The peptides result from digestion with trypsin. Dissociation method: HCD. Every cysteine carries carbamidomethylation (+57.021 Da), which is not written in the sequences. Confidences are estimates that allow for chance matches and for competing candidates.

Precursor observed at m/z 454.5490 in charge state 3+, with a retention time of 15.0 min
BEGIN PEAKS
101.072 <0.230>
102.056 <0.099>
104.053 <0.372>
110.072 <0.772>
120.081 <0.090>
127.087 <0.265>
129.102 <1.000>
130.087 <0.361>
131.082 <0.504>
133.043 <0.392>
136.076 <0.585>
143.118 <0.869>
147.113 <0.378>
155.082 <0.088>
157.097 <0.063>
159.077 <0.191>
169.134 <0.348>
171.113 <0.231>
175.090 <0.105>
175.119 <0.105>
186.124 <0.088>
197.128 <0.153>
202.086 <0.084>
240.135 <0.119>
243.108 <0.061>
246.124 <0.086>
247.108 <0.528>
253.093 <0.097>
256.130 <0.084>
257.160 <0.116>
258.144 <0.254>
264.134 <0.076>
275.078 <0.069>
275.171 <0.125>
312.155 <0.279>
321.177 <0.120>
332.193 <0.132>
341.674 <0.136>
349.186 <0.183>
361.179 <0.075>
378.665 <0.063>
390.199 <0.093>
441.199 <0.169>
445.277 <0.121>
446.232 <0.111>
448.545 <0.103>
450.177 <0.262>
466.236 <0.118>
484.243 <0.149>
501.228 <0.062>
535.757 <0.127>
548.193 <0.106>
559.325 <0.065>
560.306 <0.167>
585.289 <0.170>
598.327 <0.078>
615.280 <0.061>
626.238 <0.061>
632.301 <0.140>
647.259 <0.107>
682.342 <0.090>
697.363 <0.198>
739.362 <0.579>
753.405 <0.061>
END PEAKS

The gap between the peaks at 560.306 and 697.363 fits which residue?
Difference 137.057, in line with histidine (H) (residue mass 137.059).

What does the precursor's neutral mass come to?
It comes to 1360.625 Da, via (m/z − 1.00728) × 3.

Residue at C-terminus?
It is lysine (K).

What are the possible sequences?
QYCNVHDIGQK
Estimated confidence: near certain

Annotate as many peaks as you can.
101.072 is a1, 110.072 is immonium H, 129.102 is y1-18, 130.087 is y1-17, 133.043 is immonium C(cam), 136.076 is immonium Y, 147.113 is y1, 257.160 is y2-18, 258.144 is y2-17, 264.134 is a2, 275.171 is y2, 332.193 is y3, 349.186 is y6^2, 445.277 is y4, 448.545 is precursor-18^3, 450.177 is b7-18^2, 535.757 is y9^2, 548.193 is b4-18, 560.306 is y5, 647.259 is b5-18, 697.363 is y6
Probably mixed in: GIGPTYSSK (2+, m/z 455.24): 171.113 is b2, 321.177 is y3, 484.243 is y4, 585.289 is y5, 682.342 is y6, 739.362 is y7